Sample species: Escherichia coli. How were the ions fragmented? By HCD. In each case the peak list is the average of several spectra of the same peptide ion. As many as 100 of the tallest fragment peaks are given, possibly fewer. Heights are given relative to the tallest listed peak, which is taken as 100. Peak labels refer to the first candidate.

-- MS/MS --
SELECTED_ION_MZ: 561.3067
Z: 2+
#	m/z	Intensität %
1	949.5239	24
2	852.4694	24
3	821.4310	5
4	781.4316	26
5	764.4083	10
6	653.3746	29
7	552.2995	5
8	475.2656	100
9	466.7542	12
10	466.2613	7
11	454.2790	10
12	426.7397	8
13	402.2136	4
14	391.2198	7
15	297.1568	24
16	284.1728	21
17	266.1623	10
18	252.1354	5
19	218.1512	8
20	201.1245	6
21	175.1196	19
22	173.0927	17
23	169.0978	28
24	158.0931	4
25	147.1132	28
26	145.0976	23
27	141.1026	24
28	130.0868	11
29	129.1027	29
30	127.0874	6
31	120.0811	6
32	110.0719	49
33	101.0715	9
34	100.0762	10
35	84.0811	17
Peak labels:
K-NH3 immonium	84.0811
Q immonium	101.0715
H immonium	110.0719
y1-H2O	129.1027
y1-NH3	130.0868
int. PA-CO	141.1026
a2	145.0976
y1	147.1132
int. PA	169.0978
b2	173.0927
b3-H2O	252.1354
y2-H2O	266.1623
y2	284.1728
int. PAQ	297.1568
y7(2+)	391.2198
y8(2+)	426.7397
y4	454.2790
y9-NH3(2+)	466.7542
y9(2+)	475.2656
precursor-H2O(2+)	552.2995
y6	653.3746
y7-NH3	764.4083
y7	781.4316
y8	852.4694
y9	949.5239
What it could be:
1) ATPAQAQAVHK [99%]
Explained intensity: 88% | Protein match: Triosephosphate isomerase (tpiA, P0A858) | Protein positions: 178-188 | Species: Escherichia coli